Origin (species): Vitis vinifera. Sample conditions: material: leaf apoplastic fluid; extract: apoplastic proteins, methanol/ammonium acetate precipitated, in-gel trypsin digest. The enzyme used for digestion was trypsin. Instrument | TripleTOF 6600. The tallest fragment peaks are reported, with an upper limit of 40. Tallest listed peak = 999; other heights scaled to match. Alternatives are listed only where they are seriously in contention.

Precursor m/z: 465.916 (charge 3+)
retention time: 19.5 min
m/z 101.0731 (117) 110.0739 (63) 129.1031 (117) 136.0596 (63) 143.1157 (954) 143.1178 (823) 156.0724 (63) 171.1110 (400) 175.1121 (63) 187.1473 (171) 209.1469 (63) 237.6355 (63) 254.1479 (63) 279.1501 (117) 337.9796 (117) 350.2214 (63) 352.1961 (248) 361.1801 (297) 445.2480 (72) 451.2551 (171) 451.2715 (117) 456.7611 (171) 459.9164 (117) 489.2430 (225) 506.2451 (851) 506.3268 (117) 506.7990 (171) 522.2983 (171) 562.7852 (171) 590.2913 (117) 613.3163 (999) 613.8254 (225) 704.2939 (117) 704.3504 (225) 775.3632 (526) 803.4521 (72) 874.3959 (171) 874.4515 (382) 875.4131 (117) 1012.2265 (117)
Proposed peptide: AVTIHVANTQGER 0.99
Elemental formula: C58H98N20O20 | Theoretical neutral mass: 1394.7266 Da | Cleavages seen: 10 of 12 | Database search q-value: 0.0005
Ion assignments: 175.1121 y1 | 361.1801 y3 | 489.2430 y4 | 590.2913 y5 | 704.3504 y6 | 775.3632 y7 | 874.4515 y8 | 506.2451 y9 2+ | 562.7852 y10 2+ | 613.3163 y11 2+ | 171.1110 b2 | 522.2983 b5 | 254.1479 b3-H2O | 445.2480 b9-H2O 2+ | 143.1178 a2 | 459.9164 parent-H2O 3+ | 350.2214 int(IHV) | 352.1961 int(TIH) | 101.0731 immonium Q | 110.0739 immonium H | 613.8254 y11 2+ 13C